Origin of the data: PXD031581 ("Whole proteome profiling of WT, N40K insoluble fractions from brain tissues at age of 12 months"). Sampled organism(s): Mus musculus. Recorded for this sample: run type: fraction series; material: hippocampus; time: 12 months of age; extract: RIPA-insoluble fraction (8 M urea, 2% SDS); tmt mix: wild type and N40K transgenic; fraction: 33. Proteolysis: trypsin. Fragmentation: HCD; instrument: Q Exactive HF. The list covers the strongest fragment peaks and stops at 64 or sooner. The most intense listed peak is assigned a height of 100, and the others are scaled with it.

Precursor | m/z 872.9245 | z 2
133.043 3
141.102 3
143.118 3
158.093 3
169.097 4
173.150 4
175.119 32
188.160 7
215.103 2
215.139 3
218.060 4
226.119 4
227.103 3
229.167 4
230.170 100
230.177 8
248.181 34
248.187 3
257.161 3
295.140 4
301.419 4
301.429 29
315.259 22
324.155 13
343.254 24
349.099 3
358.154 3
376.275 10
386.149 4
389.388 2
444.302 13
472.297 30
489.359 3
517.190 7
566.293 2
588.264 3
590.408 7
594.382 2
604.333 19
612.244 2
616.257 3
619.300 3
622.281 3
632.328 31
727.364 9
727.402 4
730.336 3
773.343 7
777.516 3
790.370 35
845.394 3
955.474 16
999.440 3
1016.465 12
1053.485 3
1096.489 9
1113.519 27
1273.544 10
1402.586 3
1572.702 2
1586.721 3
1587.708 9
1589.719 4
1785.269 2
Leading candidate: (tmt)-LEC(cam)PPEPAGC(cam)MVR - very strong
PTMs: a TMT 6/10/11-plex tag on the N-terminus, carbamidomethylation on C3 and carbamidomethylation on C10; Molecular formula: C70[13C]4H122N19[15N]O22S3; Monoisotopic mass: 1743.8309 Da; Precursor mass error: +2.0 ppm; Bond coverage: 7 of 12; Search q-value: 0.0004; Source protein: Myeloid-associated differentiation marker-like protein 2 (Myadml2, Q08AU7); Precursor neutral mass: 1743.834 Da
Peak assignments:
m/z 175.12: y1
m/z 622.28: y5
m/z 790.37: y7
m/z 1016.47: y9
m/z 1113.52: y10
m/z 1273.54: y11
m/z 1402.59: y12
m/z 343.25: b1
m/z 472.30: b2
m/z 632.33: b3
m/z 955.47: b6
m/z 158.09: y1-NH3
m/z 257.16: y2-NH3
m/z 773.34: y7-NH3
m/z 999.44: y9-NH3
m/z 1096.49: y10-NH3
m/z 315.26: a1
m/z 444.30: a2
m/z 604.33: a3
m/z 141.10: int(PA-CO)
m/z 169.10: int(PA)
m/z 218.06: int(GC(cam))
m/z 226.12: int(PAG)
m/z 227.10: int(PE)
m/z 324.16: int(PPE)
m/z 349.10: int(GC(cam)M)
m/z 386.15: int(PAGC(cam))
m/z 517.19: int(PAGC(cam)M)
m/z 612.24: int(PEPAGC(cam))
m/z 616.26: int(PAGC(cam)MV)
m/z 133.04: imm C(cam)
m/z 230.17: cleaved tag